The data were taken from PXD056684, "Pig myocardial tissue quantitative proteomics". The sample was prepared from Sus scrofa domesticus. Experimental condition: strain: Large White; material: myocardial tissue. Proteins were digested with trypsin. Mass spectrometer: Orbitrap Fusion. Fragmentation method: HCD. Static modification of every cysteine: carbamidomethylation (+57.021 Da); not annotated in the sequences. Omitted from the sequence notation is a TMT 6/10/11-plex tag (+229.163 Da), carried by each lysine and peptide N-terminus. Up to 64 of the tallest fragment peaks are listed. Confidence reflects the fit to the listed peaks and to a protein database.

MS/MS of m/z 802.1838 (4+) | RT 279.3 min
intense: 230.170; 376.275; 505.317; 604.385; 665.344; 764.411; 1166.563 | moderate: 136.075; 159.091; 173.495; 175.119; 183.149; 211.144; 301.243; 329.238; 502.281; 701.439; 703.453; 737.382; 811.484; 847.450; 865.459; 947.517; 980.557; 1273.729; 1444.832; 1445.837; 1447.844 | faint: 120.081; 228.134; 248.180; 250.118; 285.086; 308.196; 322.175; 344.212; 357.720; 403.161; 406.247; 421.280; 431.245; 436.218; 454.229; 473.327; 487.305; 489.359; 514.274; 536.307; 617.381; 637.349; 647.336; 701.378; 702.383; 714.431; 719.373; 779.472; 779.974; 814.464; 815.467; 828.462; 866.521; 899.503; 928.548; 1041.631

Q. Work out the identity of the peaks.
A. y1 at 376.275 | y2 at 505.317 | y3 at 604.385 | y4 at 703.453 | y5 at 866.521 | y6 at 980.557 | y11 at 1447.844 | b1 at 344.212 | b2 at 431.245 | b3 at 502.281 | b4 at 665.344 | b5 at 764.411 | b6 at 865.459 | b8 at 1166.563 | y2-H2O at 487.305 | b4-H2O at 647.336 | b6-H2O at 847.450 | a4 at 637.349 | int(PI-CO) at 183.149 | int(PI) at 211.144 | int(IN) at 228.134 | int(PPI) at 308.196 | int(TWD) at 403.161 | int(PPII) at 421.280 | int(PPIID) at 536.307 | immonium Y at 136.075 | immonium W at 159.091 | intact tag at 230.170

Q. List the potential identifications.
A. {"NSAYVTWDPPIIDGGSPIINYVVEK": "confident"}